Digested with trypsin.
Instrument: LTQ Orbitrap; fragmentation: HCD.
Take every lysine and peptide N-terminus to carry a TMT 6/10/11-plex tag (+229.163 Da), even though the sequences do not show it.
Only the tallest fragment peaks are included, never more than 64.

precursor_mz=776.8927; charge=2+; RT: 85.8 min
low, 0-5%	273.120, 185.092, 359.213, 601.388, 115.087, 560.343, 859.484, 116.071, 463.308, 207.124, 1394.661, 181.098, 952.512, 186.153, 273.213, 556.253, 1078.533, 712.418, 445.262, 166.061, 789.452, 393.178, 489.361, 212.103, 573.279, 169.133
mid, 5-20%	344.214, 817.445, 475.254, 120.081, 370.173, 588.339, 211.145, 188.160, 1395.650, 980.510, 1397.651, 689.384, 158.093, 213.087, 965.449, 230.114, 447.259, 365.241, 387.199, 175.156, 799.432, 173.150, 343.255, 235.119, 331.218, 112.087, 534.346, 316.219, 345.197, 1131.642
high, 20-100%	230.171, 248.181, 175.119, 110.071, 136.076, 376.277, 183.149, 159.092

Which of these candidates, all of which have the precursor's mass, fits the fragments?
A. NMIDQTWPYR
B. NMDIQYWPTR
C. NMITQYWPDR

C
Matches among the b and y ions: 6 for A, 4 for B and 11 for C.

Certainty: 99%
Interpreted peaks: 175.119: y(1), 387.199: y(3), 573.279: y(4), 965.449: y(7), 1078.533: y(8), 344.214: b(1), 475.254: b(2), 588.339: b(3), 689.384: b(4), 817.445: b(5), 980.510: b(6), 158.093: y(1)-NH3, 273.120: y(2)-NH3, 370.173: y(3)-NH3, 556.253: y(4)-NH3, 799.432: b(5)-H2O, 316.219: a(1), 447.259: a(2), 560.343: a(3), 789.452: a(5), 952.512: a(6), 393.178: internal TQY, 112.087: imm. R-NH3, 136.076: imm. Y, 159.092: imm. W, 230.171: intact tag